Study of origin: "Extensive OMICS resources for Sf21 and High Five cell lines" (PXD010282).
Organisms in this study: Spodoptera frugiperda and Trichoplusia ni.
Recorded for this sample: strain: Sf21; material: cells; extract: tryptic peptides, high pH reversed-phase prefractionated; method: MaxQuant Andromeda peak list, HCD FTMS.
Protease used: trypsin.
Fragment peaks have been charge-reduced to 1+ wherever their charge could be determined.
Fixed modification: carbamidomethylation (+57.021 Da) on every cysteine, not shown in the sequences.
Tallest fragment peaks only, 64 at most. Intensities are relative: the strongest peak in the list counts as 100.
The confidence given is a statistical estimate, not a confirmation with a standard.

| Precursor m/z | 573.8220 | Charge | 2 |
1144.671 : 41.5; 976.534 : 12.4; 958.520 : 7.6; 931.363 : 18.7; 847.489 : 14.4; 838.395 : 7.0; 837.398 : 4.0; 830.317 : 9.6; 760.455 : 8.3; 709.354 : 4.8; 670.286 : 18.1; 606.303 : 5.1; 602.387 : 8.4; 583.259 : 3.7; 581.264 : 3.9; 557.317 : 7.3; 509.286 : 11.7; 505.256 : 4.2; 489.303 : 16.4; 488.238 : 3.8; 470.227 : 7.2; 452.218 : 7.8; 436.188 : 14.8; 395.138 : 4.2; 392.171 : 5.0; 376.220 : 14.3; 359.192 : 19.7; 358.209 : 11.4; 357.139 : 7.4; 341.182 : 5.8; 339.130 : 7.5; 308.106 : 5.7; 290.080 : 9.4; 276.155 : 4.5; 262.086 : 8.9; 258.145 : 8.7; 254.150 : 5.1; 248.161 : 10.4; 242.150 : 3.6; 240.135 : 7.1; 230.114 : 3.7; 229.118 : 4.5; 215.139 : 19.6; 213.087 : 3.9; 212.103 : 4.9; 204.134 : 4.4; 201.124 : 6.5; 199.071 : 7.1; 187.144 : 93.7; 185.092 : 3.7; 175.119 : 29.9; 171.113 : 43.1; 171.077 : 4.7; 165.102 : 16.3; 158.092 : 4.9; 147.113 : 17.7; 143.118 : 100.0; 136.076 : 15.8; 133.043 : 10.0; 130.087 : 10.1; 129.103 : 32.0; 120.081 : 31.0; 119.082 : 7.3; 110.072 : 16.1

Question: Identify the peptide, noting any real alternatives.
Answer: AVESGTLIQTK (confident, 99%)

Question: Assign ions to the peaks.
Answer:
129.103: y1-H2O
130.087: y1-NH3
143.118: a2
147.113: y1
171.113: b2
248.161: y2
358.209: y3-H2O
359.192: y3-NH3
376.220: y3
489.303: y4
602.387: y5
760.455: y7
847.489: y8
958.520: y9-H2O
976.534: y9